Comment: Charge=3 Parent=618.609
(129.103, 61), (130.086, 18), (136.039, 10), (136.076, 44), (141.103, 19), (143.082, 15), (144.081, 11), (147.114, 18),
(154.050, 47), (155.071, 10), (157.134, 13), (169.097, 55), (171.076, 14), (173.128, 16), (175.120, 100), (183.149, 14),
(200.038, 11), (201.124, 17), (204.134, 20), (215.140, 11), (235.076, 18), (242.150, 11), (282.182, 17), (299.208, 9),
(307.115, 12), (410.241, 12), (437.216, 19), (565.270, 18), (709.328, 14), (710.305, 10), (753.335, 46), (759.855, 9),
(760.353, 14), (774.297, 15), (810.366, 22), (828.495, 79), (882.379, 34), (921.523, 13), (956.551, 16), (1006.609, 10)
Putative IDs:
  SM[Oxidation]TTSLDVVEGMQFDR + a sodium ion in place of a proton (+21.982 Da) (site open), 0.90
Protein match: Chaperonin GroEL (groEL, A0A0K2G9S5)
Species: Nitrospira moscoviensis
Fragment matches: b2-CH4SO (171.076) | y1 (175.120) | b2 (235.076) | y3 (437.216) | y4 (565.270) | y12 2+ (709.328) | y6 (753.335) | y13 2+ (759.855) | y13 2+ iso1 (760.353) | b7 (774.297) | y14 2+ (810.366) | y7 (882.379)

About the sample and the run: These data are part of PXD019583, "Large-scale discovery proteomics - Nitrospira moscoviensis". The origin of the sample is Nitrospira moscoviensis. Sample details: strain: M-1; genome: NZ_CP011801.1; material: cells; medium: NOB mineral salts medium with nitrite; setting: membrane bioreactor, steady state; extract: membrane protein fraction (DDM solubilised). Digestion: trypsin. Which instrument? Q Exactive.